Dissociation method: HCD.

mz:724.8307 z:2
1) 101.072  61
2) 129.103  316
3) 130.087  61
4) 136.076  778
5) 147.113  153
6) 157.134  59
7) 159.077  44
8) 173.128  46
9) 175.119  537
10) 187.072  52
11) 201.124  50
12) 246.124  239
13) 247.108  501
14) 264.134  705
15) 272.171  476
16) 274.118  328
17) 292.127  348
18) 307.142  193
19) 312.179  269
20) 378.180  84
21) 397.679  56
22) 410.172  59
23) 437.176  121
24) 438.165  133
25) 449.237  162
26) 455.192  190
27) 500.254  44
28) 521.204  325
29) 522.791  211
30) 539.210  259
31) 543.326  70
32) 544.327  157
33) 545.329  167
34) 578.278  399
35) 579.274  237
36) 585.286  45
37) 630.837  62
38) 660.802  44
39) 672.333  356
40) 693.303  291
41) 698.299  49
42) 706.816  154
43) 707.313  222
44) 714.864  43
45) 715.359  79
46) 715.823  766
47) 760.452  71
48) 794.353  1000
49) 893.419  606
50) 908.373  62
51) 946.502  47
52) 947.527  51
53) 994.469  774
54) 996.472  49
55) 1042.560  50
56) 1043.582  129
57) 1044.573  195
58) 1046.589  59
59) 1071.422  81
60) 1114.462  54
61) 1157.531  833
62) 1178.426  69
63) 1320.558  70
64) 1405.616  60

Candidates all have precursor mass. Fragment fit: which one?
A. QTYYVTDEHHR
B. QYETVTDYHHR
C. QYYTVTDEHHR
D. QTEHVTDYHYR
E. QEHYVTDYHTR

C
Ion types: b and y; matched: 9 for A, 7 for B, 14 for C, 2 for D and 2 for E.

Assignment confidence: 99%
Interpreted peaks: 794.353 -> y6, 1157.531 -> y9, 136.076 -> imm. Y, 994.469 -> y8, 715.823 -> precursor-H2O^2, 264.134 -> a2, 893.419 -> y7, 175.119 -> y1, 578.278 -> y4, 292.127 -> b2, 274.118 -> b2-H2O, 693.303 -> y5, 312.179 -> y2, 539.210 -> b4-NH3, 579.274 -> y9^2, 455.192 -> b3, 449.237 -> y3, 438.165 -> b3-NH3, 437.176 -> b3-H2O, 101.072 -> a1, 397.679 -> y6^2, 201.124 -> internal TV, 173.128 -> internal TV-CO, 660.802 -> y10^2